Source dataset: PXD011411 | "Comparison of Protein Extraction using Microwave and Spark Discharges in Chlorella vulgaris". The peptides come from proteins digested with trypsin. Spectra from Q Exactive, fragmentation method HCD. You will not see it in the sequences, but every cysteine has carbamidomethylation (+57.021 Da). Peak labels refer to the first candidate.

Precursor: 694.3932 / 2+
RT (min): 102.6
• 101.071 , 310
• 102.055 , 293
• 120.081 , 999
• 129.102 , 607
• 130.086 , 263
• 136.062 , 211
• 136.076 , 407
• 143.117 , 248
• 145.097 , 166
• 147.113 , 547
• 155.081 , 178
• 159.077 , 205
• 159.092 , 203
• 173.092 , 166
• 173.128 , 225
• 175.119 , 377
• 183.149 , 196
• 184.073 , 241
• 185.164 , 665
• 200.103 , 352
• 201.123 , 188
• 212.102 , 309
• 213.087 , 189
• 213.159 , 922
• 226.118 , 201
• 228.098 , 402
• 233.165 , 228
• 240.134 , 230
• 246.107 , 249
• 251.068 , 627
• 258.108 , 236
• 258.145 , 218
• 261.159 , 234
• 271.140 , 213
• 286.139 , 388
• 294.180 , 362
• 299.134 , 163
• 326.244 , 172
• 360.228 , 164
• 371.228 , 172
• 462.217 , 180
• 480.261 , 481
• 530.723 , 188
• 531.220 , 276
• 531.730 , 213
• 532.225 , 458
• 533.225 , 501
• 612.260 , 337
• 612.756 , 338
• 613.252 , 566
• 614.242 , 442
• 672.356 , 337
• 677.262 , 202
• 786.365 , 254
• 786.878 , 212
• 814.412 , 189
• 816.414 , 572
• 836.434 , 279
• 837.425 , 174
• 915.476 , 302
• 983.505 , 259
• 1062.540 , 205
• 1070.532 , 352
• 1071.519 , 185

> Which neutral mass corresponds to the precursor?
That works out to 1386.772 Da: (m/z − 1.00728) × 2.

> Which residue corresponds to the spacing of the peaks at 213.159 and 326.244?
The difference is 113.085, which corresponds to leucine or isoleucine (L/I), residue mass 113.084.

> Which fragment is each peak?
147.113: y1+ +K, 462.217: y4+ +AED, 672.356: y6+ +PI, 816.414: y8+ +GS, 915.476: y9+ +V, 1062.540: y10+ +F, 213.159: b2+ +IV, 326.244: b3+ +I, 129.102: y1-H2O+, 130.086: y1-NH3+, 185.164: a2+, 360.228: int VIF, 102.055: Imm-E, 120.081: Imm-F

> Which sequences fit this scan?
* IVIFVGSPIAEDK [99%]

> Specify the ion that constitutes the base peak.
That's Imm-F at m/z 120.081, in other words the immonium ion of phenylalanine.

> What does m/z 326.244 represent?
The peak at m/z 326.244 is assigned to b3+, which represents the first 3 residues (IVI), charge 1+.

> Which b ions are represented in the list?
b2 and b3.